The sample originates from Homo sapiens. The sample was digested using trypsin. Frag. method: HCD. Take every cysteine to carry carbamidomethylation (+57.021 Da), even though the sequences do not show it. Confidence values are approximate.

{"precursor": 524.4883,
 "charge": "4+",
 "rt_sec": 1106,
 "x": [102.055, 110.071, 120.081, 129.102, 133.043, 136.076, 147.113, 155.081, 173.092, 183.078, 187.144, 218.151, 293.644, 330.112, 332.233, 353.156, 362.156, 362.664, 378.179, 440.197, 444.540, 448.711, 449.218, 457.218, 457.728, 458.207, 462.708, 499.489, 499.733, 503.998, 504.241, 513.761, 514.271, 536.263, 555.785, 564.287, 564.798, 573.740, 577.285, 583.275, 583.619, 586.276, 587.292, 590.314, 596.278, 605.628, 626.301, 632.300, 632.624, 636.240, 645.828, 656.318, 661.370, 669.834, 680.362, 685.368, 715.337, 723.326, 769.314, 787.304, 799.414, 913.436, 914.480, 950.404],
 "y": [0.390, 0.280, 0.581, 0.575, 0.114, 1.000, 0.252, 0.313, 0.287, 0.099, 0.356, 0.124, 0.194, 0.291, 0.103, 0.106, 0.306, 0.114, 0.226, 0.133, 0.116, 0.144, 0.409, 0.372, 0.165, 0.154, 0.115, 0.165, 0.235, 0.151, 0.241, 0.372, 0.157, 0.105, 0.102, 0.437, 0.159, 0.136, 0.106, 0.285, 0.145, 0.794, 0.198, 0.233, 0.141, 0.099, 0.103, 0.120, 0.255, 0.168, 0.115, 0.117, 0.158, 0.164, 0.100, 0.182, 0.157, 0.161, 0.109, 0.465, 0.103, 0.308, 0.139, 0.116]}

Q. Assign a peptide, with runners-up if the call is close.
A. EAM(+15.99)ERGDYTLNNVHACAK [almost certain, 99%]

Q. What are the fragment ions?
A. 102.055 = a1 | 110.071 = immonium H | 129.102 = y1-H2O | 133.043 = immonium C(cam) | 136.076 = immonium Y | 147.113 = y1 | 173.092 = a2 | 183.078 = b2-H2O | 218.151 = y2 | 293.644 = y5++ | 330.112 = b3-H2O | 378.179 = y3 | 448.711 = y8-NH3++ | 449.218 = y4 | 457.218 = y8++ | 513.761 = y9++ | 564.287 = y10++ | 583.275 = y15+++ | 586.276 = y5 | 632.300 = y16+++ | 645.828 = y11++ | 723.326 = y13-NH3++ | 787.304 = b7-H2O | 913.436 = y8

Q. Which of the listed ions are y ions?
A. y1, y2, y3, y4, y5, y8, y9, y10, y11, y15 and y16.